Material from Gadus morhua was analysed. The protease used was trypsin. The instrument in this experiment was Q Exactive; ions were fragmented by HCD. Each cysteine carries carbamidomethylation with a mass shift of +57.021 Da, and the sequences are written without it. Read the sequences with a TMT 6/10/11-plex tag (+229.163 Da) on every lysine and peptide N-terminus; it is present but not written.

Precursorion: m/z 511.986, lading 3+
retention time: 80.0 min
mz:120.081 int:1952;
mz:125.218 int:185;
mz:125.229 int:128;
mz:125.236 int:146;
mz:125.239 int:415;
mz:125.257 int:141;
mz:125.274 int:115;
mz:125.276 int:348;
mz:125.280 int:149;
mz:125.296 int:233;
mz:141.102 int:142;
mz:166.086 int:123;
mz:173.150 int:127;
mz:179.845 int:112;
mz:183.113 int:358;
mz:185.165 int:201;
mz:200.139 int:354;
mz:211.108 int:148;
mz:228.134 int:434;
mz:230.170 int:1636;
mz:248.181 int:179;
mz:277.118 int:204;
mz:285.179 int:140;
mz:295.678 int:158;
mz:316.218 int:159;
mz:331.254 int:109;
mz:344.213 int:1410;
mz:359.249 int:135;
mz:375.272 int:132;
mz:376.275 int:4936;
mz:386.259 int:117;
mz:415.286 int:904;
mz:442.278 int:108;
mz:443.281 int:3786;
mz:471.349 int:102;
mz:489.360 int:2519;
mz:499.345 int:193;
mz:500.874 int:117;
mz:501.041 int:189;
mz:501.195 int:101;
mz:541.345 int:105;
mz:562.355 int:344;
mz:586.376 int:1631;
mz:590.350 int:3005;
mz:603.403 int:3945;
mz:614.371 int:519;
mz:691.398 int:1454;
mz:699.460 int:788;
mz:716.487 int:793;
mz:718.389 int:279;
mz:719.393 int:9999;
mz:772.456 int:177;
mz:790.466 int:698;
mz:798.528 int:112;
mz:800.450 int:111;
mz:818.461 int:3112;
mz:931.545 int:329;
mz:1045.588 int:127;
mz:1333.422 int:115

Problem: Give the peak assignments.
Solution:
y1 376.275
y2 489.360
y3 603.403
y4 716.487
b1 344.213
b2 443.281
b3 590.350
b4 719.393
b5 818.461
b6 931.545
b7 1045.588
y1-NH3 359.249
y2-H2O 471.349
y3-NH3 586.376
y4-NH3 699.460
y5-NH3 798.528
b5-H2O 800.450
a1 316.218
a2 415.286
a3 562.355
a4 691.398
a5 790.466
internal LN-CO 200.139
internal LN 228.134
internal FE 277.118
immonium F 120.081
cleaved tag 230.170

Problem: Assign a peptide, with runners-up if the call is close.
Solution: NVFEVLNLK
Certainty: almost certain, 99%
Alternatives: -

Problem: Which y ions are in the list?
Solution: y1, y2, y3 and y4.

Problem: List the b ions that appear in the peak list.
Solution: b1, b2, b3, b4, b5, b6 and b7.

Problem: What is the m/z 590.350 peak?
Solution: m/z 590.350 is due to b3, that is, the first 3 residues (NVF), charge 1+.